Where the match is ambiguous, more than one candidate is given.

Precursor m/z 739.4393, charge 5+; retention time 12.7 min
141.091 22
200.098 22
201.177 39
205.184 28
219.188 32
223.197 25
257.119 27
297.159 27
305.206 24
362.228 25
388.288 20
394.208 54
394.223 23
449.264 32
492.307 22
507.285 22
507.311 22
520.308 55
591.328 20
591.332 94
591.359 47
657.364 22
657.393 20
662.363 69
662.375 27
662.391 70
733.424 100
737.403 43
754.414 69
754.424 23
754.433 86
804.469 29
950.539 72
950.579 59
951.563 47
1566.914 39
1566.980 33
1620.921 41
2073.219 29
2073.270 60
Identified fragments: 362.228 = b1, 394.208 = internal PPAQ, 449.264 = b2, 492.307 = a3, 520.308 = b3, 591.332 = b4, 657.364 = y6, 662.375 = b5, 733.424 = b6, 737.403 = y7-17, 754.424 = y7, 950.539 = y9, 1566.914 = y12, 1620.921 = b11, 2073.219 = y17
Proposed peptide: (itraq8)-GSAAAAAQQQK(itraq8)PPAQLPSK(itraq8)PVPPSQAVR
Confidence in the match: very likely
Alternative assignments: nothing close
Chemical formula: C142[13C]21H274N47[15N]3O46; Matched intensity: 42%; Backbone bonds with an ion: 11 of 27; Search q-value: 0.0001; Source protein: Hyaluronan/mRNA-binding protein domain-containing protein (Ahy_A09g045974, A0A445BNJ1); Species: Arachis hypogaea; Neutral mass: 3692.160 Da

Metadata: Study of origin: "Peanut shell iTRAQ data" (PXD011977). Derived from Arachis hypogaea. Sample conditions: run type: fraction series; material: shell; extract: high-pH reversed-phase peptide fraction; itraq channels: mixed treatment conditions. The digesting enzyme was trypsin. These spectra were measured on TripleTOF 5600.